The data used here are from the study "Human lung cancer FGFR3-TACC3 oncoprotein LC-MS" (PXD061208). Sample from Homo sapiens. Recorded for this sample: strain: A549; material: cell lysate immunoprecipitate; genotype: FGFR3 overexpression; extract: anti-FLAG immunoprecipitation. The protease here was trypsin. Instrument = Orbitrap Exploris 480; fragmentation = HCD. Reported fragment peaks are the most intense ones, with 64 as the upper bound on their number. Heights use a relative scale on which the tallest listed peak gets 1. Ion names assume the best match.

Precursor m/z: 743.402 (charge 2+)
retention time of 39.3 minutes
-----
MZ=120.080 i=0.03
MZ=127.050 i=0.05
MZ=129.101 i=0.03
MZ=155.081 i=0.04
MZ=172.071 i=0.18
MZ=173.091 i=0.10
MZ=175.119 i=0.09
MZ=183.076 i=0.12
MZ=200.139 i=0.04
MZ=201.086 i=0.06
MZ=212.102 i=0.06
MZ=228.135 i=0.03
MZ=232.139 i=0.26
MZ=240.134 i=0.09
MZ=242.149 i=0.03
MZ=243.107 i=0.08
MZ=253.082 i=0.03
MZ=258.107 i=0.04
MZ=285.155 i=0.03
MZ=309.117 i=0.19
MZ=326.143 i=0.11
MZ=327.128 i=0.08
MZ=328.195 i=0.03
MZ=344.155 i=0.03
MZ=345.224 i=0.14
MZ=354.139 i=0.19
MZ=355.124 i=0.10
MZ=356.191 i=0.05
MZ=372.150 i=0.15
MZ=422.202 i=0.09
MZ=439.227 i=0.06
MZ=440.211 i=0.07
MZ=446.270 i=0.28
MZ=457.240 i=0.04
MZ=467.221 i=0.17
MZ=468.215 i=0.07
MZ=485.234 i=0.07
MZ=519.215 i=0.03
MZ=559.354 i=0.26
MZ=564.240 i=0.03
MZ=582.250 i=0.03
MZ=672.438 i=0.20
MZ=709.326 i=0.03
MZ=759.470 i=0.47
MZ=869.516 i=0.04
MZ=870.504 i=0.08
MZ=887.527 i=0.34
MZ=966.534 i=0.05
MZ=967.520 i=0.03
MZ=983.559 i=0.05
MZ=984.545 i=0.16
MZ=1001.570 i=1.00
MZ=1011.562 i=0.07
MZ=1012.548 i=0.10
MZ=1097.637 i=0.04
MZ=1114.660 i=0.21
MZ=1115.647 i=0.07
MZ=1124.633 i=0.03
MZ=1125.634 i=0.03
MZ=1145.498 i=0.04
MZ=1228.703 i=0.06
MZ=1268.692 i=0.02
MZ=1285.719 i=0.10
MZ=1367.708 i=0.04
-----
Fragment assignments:
- 172.071: int GN
- 173.091: a2
- 175.119: y1
- 183.076: b2-H2O
- 200.139: int NI-CO
- 201.086: b2
- 228.135: int NI
- 232.139: y2
- 243.107: int NQ
- 258.107: b3
- 285.155: int GNI
- 328.195: y3-NH3
- 344.155: a4
- 345.224: y3
- 354.139: b4-H2O
- 355.124: b4-NH3
- 356.191: int INQ
- 372.150: b4
- 446.270: y4
- 457.240: a5
- 467.221: b5-H2O
- 485.234: b5
- 559.354: y5
- 582.250: b6-NH3
- 672.438: y6
- 709.326: b7-H2O
- 759.470: y7
- 869.516: y8-H2O
- 870.504: y8-NH3
- 887.527: y8
- 983.559: y9-H2O
- 984.545: y9-NH3
- 1001.570: y9
- 1097.637: y10-NH3
- 1114.660: y10
- 1228.703: y11
- 1268.692: y12-NH3
- 1285.719: y12
Leading candidate: EAGNINQSLLTLGR
Confidence: 0.99
Close rivals: none
Mods: none; Formula: C62H108N20O22; Share of listed intensity explained: 78%; Bond coverage: 12 of 13; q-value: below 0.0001; Protein: Kinesin-like protein KIF11 (KIF11, P52732); Observed mass: 1484.789 Da